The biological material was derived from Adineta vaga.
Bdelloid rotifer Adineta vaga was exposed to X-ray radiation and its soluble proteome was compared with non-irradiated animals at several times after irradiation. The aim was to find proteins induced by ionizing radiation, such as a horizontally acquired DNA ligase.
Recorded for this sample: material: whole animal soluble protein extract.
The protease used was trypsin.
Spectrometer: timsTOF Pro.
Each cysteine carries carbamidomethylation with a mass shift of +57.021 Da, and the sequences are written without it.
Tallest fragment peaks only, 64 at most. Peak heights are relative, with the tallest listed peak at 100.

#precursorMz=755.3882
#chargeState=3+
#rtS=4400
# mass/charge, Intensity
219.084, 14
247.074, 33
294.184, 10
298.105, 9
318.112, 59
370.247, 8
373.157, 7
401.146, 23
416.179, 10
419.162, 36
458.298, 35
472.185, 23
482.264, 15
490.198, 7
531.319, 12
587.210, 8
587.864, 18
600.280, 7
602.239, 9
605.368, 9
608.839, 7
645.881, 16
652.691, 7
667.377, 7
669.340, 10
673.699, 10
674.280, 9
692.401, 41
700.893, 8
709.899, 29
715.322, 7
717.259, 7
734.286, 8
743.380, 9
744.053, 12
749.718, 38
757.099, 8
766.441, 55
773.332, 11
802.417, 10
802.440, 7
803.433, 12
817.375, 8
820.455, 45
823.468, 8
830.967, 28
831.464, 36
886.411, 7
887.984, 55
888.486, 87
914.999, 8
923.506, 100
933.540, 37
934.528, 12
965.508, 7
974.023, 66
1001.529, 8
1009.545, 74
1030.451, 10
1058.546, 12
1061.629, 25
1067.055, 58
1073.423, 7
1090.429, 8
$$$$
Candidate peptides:
1) MDATANELEDIKIQSFPTIK: 0.99
Modifications: none | Molecular formula: C99H162N24O34S | Theoretical neutral mass: 2263.1406 Da | Precursor error: +1.0 ppm | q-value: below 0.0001
Annotation: 923.506 = y16++, 888.486 = y15++ isotope, 1009.545 = y18++, 974.023 = y17++, 318.112 = b3, 1067.055 = y19++, 887.984 = y15++, 766.441 = y13++, 820.455 = y7, 692.401 = y6, 749.718 = parent-NH3+++, 933.540 = y8, 831.464 = y14++ isotope, 419.162 = b4, 458.298 = y4, 247.074 = b2, 709.899 = y12++, 830.967 = y14++, 1061.629 = y9, 472.185 = b5-H2O, 401.146 = b4-H2O, 587.864 = y10++, 219.084 = a2, 803.433 = y7-NH3, 1058.546 = y19-NH3++, 531.319 = y9++, 416.179 = int. TANE, 294.184 = y5-H2O++, 605.368 = y5, 700.893 = y12-H2O++, 587.210 = b6-NH3, 914.999 = y16-NH3++, 1090.429 = b10, 370.247 = int. KIQ, 490.198 = b5, 1073.423 = b10-NH3, 802.440 = y7-H2O, 965.508 = y17-NH3++